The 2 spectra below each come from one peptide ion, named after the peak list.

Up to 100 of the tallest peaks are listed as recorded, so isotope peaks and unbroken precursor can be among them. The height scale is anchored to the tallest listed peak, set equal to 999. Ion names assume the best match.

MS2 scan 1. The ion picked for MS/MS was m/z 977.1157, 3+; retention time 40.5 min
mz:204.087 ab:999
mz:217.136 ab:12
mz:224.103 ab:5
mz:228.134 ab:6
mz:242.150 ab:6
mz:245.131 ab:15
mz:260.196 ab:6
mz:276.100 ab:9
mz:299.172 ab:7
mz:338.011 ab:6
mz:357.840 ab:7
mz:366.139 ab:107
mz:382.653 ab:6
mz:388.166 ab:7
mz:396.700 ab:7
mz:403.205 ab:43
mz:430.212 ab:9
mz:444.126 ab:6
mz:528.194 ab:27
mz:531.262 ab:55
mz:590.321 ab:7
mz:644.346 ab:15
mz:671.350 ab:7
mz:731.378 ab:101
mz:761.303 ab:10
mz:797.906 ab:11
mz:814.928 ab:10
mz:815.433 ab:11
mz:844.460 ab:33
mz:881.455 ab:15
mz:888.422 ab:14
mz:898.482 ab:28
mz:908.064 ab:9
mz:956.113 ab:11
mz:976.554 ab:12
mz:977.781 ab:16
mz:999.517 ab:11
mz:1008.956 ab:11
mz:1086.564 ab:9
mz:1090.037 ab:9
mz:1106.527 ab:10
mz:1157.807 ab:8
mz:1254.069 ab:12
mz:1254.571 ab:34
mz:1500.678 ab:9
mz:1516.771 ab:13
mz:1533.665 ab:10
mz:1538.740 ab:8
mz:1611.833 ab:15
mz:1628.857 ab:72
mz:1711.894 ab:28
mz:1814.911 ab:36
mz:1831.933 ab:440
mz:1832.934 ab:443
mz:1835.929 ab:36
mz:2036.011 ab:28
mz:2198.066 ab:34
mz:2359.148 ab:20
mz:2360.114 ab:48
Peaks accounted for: 204.087 (ox HexNAc), 1832.934 (Y1 13C), 1831.933 (Y1), 366.139 (ox HexHexNAc), 731.378 (y_6), 1628.857 (Y0), 531.262 (y_4), 403.205 (y_3), 844.460 (y_7), 898.482 (b_8), 528.194 (ox Hex2HexNAc), 644.346 (y_5), 245.131 (b_2), 881.455 (b_8-NH3), 217.136 (a_2), 815.433 (Y0++ 13C), 814.928 (Y0++), 299.172 (internal LAN), 242.150 (internal LQ), 228.134 (internal NL)
Rank 1: MLANLQN(+1298.48)ISLQNNR selected as M+2
Reliability: 90%
Modified residues: an N-glycan of composition HexNAc4Hex3 on N7
Calculated mass: 2926.3224 Da

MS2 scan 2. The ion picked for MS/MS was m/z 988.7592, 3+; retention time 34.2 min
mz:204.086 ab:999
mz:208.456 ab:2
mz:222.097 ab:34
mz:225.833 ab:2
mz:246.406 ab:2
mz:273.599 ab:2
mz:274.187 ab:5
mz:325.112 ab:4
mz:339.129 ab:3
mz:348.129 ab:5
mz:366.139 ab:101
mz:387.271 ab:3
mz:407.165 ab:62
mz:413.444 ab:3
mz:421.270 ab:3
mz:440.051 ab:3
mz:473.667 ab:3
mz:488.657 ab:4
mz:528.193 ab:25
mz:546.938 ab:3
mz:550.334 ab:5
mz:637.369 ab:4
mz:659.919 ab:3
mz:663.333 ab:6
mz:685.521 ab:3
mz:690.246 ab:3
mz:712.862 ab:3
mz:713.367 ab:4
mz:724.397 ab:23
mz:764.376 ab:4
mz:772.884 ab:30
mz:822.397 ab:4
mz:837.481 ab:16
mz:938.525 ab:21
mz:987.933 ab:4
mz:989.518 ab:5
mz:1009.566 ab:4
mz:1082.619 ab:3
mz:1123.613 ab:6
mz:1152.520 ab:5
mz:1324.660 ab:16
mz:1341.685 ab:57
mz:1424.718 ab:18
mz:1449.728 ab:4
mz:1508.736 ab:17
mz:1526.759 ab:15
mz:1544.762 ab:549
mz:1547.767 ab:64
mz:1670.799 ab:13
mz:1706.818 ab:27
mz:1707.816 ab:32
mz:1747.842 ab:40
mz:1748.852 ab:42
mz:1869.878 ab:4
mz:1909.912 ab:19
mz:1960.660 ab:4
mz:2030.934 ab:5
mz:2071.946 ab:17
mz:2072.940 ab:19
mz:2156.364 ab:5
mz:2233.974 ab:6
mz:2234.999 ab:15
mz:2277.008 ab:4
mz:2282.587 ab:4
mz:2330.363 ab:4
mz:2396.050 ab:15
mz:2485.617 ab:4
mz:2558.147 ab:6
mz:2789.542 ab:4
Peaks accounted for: 204.086 (ox HexNAc), 366.139 (ox HexHexNAc), 1707.816 (Y1+Fuc 13C), 1706.818 (Y1+Fuc), 528.193 (ox Hex2HexNAc), 724.397 (y_6), 938.525 (y_8), 1909.912 (Y2+Fuc), 837.481 (y_7)
Rank 1: M(+15.99)SN(+1606.59)ATLSSYIVR
Reliability: 90%
Modified residues: oxidation on M1 and an N-glycan of composition HexNAc4Hex4Fuc1 on N3
Calculated mass: 2963.2574 Da
Mass error: -0.6 ppm

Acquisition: The origin of the sample is Capra hircus. Rumen fluid bead-beaten in SDS/DTT lysis buffer, short SDS-PAGE clean-up, in-gel trypsin digestion, C18 ZipTip; nano-LC-MS/MS on Q Exactive HF, label-free quantification (FragPipe/MSFragger, IonQuant). Enzyme: trypsin. MS instrument: Q Exactive HF.